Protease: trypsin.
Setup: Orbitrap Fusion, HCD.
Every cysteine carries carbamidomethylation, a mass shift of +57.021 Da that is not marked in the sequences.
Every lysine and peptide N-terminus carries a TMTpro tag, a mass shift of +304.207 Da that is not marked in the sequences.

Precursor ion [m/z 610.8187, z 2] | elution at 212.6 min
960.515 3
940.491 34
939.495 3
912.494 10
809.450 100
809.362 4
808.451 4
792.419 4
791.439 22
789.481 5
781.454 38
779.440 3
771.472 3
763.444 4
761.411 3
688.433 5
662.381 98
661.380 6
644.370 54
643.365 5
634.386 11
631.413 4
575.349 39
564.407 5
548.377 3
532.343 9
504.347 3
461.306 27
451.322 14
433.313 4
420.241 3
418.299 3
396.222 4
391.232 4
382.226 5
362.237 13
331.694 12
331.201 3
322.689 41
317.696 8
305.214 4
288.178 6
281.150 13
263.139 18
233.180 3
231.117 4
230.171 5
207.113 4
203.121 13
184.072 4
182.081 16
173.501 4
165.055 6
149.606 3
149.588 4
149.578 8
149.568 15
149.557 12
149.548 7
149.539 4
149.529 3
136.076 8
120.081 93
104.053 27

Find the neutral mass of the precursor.
1219.623 Da = 2 × (m/z − 1.00728).

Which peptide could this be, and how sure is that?
- GVNSFMVY (0.99)

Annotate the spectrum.
182.081 y1+ | 281.150 y2+ | 362.237 b1+ | 461.306 b2+ | 575.349 b3+ | 662.381 b4+ | 809.450 b5+ | 940.491 b6+ | 263.139 y2-H2O+ | 644.370 b4-H2O+ | 791.439 b5-H2O+ | 792.419 b5-NH3+ | 433.313 a2+ | 634.386 a4+ | 781.454 a5+ | 912.494 a6+ | 203.121 int. MV-CO | 231.117 int. MV | 104.053 imm(M) | 120.081 imm(F) | 136.076 imm(Y) | 305.214 whole tag